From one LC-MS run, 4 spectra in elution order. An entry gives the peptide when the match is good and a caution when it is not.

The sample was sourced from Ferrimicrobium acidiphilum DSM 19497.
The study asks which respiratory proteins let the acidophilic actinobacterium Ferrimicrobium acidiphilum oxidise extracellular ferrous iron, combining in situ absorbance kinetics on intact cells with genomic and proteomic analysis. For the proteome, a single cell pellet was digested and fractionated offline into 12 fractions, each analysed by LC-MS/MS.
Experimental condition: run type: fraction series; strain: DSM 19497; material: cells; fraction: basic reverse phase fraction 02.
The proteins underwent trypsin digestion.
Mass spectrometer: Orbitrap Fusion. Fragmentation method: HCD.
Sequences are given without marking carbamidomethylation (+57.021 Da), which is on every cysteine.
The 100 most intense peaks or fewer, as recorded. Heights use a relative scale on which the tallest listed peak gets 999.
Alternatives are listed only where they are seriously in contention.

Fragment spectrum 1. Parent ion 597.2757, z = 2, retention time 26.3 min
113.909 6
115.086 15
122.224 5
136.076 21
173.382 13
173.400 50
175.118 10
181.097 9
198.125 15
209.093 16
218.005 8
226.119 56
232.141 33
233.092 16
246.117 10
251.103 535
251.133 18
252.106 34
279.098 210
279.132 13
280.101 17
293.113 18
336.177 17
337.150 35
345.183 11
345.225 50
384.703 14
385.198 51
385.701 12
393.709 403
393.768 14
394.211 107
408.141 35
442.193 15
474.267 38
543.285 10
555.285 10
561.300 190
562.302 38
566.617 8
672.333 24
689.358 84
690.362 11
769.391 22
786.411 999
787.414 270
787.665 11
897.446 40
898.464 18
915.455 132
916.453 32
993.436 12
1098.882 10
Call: no confident match

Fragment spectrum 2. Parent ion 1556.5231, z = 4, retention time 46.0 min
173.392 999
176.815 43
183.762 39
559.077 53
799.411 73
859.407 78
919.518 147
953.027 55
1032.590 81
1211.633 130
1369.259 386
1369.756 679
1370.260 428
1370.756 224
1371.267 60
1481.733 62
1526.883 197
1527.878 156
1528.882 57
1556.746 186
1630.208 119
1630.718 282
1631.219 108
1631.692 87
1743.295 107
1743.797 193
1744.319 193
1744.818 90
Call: no confident match

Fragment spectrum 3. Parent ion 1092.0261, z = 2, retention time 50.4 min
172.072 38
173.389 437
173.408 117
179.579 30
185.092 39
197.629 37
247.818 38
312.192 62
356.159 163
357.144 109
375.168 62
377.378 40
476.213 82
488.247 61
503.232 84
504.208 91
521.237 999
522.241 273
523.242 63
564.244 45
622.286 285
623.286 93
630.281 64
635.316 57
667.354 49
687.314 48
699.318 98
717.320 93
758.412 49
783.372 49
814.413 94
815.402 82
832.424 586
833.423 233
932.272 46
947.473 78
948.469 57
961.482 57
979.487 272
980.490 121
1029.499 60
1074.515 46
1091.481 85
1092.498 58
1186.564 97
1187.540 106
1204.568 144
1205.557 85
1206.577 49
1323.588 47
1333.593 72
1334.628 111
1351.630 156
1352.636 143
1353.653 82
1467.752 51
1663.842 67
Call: none found

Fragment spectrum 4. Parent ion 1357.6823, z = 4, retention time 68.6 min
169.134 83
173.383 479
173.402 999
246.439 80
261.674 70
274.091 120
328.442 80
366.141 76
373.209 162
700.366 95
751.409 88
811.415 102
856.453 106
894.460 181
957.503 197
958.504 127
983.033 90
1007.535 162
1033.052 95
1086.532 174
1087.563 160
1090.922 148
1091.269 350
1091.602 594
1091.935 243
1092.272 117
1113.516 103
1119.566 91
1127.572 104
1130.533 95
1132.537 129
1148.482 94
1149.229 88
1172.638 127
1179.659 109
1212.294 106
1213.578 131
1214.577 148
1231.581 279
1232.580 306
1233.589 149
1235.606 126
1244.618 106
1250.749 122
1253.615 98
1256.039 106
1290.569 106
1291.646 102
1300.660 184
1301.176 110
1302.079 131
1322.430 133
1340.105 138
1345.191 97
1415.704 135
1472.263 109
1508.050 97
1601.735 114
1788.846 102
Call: no confident match